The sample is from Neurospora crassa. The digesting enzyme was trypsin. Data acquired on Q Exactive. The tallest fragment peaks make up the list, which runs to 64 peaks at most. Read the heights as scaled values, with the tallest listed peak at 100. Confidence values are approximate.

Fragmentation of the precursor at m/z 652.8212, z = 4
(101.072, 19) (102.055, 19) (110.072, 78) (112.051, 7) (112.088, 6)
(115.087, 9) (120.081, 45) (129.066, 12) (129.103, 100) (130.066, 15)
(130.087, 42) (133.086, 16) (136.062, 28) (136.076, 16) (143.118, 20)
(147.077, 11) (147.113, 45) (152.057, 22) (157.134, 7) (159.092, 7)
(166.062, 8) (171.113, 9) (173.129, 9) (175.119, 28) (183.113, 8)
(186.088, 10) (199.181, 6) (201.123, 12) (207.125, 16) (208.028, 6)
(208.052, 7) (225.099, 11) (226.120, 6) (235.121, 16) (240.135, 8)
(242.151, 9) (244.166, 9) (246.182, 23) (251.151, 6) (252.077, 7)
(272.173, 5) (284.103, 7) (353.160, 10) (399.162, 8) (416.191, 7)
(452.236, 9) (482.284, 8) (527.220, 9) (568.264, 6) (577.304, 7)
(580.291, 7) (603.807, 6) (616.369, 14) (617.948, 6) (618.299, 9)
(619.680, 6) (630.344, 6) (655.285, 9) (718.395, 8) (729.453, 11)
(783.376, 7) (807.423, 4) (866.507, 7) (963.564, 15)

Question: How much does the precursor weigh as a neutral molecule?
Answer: The neutral mass is 2607.256 Da, from (m/z − 1.00728) × 4.

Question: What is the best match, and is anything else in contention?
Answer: SSSHQQKPS(ph)WVQGQPHLLQEVK
Conf.: firm
Alternatives: -

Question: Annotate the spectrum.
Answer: 101.072: immonium Q, 102.055: immonium E, 110.072: immonium H, 129.103: y1-H2O+, 130.087: y1-NH3+, 147.077: a2+, 147.113: y1+, 159.092: immonium W, 246.182: y2+, 353.160: int. SHQ, 399.162: b4+, 482.284: y8++, 527.220: b5+, 568.264: b10-H3PO4++, 616.369: y5+, 630.344: y11-NH3++, 655.285: b6+, 729.453: y6+, 783.376: b7+, 866.507: y7+, 963.564: y8+

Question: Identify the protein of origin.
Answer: Altered inheritance of mitochondria protein 21 (NCU04757, Q7S696), residues 564 to 585.

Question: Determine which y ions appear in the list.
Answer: y1, y2, y5, y6, y7 and y8.